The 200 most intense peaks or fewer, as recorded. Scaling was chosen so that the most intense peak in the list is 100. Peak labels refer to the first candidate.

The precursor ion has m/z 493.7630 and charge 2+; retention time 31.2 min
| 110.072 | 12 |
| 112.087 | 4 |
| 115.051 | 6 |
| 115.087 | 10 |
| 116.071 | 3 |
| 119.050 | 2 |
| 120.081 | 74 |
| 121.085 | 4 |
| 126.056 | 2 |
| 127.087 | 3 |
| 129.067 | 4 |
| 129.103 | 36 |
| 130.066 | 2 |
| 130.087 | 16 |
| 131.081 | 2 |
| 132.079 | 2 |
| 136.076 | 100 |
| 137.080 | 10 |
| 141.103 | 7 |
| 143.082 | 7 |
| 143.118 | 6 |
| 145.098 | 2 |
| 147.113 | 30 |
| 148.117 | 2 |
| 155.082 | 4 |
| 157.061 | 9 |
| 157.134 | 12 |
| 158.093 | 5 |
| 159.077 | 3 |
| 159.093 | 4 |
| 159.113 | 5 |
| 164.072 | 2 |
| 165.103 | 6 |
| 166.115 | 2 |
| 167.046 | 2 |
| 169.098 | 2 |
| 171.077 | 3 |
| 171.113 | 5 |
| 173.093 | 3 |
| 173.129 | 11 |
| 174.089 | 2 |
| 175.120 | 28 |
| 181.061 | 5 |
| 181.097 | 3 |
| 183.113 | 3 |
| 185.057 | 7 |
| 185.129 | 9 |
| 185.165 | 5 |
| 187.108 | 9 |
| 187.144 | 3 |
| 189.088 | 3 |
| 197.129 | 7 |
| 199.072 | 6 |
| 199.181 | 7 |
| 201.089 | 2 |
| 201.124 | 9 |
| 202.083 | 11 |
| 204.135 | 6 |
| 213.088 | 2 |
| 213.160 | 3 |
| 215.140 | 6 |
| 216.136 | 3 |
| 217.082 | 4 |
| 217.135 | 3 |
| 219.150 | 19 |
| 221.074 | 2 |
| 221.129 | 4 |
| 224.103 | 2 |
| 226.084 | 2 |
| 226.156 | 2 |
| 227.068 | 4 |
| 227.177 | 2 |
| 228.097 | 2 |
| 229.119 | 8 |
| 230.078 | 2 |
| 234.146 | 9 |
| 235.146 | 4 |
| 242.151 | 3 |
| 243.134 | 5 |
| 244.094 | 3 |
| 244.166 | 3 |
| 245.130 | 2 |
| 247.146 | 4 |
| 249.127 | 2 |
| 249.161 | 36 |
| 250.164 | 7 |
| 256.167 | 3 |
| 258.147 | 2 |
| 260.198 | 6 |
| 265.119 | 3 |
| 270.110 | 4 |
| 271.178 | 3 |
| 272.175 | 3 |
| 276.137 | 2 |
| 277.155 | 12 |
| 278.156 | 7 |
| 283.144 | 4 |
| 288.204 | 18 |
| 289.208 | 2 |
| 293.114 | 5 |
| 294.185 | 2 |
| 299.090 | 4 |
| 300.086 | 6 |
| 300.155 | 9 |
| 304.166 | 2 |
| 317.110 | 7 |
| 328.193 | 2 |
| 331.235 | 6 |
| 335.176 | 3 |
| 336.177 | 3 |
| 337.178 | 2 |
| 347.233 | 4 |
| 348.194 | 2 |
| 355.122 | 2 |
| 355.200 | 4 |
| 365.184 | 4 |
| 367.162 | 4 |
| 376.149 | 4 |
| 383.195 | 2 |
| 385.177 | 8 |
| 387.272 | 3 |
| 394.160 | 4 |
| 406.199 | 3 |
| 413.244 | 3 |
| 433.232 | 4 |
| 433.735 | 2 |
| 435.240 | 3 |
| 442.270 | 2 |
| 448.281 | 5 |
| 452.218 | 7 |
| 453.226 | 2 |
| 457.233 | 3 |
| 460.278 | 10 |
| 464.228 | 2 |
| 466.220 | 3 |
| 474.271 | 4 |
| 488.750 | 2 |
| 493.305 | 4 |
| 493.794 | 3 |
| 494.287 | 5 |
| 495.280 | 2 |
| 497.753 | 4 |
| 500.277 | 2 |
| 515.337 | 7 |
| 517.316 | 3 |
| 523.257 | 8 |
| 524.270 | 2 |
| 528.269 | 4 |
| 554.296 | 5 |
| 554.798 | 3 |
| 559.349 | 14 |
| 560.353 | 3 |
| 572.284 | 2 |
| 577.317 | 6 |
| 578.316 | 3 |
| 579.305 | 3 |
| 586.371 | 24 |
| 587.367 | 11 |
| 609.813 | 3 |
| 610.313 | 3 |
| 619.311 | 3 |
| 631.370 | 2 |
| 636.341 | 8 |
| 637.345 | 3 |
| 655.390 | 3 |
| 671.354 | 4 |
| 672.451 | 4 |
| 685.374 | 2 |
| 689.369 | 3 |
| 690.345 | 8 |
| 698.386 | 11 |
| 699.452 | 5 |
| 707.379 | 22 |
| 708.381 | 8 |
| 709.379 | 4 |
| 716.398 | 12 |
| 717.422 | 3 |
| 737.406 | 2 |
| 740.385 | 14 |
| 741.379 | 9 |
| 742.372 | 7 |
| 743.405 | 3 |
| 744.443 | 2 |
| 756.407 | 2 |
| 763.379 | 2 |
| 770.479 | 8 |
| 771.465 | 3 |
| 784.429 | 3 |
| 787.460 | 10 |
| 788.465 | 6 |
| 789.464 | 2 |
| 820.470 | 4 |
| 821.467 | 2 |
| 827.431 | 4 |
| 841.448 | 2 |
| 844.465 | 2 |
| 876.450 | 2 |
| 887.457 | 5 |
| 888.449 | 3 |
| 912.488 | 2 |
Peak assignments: 147.11 [y1 +K]; 234.15 [y2 +S]; 347.23 [y3 +L]; 448.28 [y4 +T]; 577.32 [y5 +E]; 740.39 [y6 +Y]; 887.46 [y7 +F]; 247.15 [b2 +VF]; 129.10 [y1-H2O]; 130.09 [y1-NH3]; 216.14 [y2-H2O]; 219.15 [a2]; 376.15 [YET-H2O internal]; 394.16 [YET internal]; 120.08 [imm. F]; 136.08 [imm. Y]; 121.09 [imm. F isotope]; 137.08 [imm. Y isotope]; 148.12 [y1 isotope]; 578.32 [y5 isotope]
Proposed peptide: VFYETLSK, 99%
Molecular formula: C47H71N9O14; Error: -0.6 ppm; Intensity explained: 28%; Bonds covered: 7 of 7; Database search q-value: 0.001

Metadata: Digestion was done with trypsin. Which fragmentation method? HCD.